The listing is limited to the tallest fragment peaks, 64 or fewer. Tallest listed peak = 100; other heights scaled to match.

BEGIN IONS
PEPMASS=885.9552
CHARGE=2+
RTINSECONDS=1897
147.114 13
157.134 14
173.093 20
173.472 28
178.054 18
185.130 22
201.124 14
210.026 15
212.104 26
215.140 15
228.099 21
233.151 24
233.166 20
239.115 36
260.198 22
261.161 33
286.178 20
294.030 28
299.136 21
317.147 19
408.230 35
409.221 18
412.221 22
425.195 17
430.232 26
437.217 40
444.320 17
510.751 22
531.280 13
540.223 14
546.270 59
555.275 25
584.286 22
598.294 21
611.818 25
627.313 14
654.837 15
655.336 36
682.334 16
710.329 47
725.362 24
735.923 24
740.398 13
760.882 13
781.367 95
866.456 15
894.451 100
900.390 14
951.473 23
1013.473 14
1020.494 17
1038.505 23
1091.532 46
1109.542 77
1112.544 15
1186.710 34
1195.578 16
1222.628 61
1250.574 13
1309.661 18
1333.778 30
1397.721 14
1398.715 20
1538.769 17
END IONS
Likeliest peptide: THWDGLAIGSAISGTALT, high, 99%
Modifications: none | Elemental formula: C78H123N21O26 | Precursor error: +0.6 ppm | Matched intensity: 59% | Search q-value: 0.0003 | From protein: Glutamate synthase (NADPH) large chain (KsCSTR_24380, Q1Q3W5) | Protein positions: 131-148 | Protein's organism: Kuenenia stuttgartiensis | Order not shown by the fragments: T1-H2, G5-L6, G14-A16, L17-T18
Marked peaks: 233.151 = y2; 239.115 = b2; 425.195 = b3; 540.223 = b4; 710.329 = b6; 781.367 = b7; 894.451 = b8; 951.473 = b9; 1038.505 = b10; 1109.542 = b11; 555.275 = b11^2+; 1222.628 = b12; 611.818 = b12^2+; 1309.661 = b13; 655.336 = b13^2+; 1538.769 = b16; 215.140 = y2-H2O; 286.178 = y3-H2O; 531.280 = y6-H2O; 1020.494 = b10-H2O; 510.751 = b10-H2O^2+; 1091.532 = b11-H2O; 546.270 = b11-H2O^2+; 725.362 = b15-H2O^2+; 760.882 = b16-H2O^2+; 682.334 = a6; 866.456 = a8; 157.134 = LA-CO internal; 173.093 = TA internal; 185.130 = LA internal; 201.124 = IS internal; 317.147 = SGTA internal

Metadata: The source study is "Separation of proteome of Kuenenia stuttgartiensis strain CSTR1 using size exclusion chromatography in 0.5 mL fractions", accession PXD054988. The origin of the sample is Candidatus Kuenenia stuttgartensis. Conditions of this sample: run type: fraction series; strain: CSTR1; material: cell extract; extract: size exclusion fraction F3 (0.5 mL); fraction: F3. Protease: trypsin. Spectra were acquired by HCD fragmentation; the instrument was Orbitrap Fusion.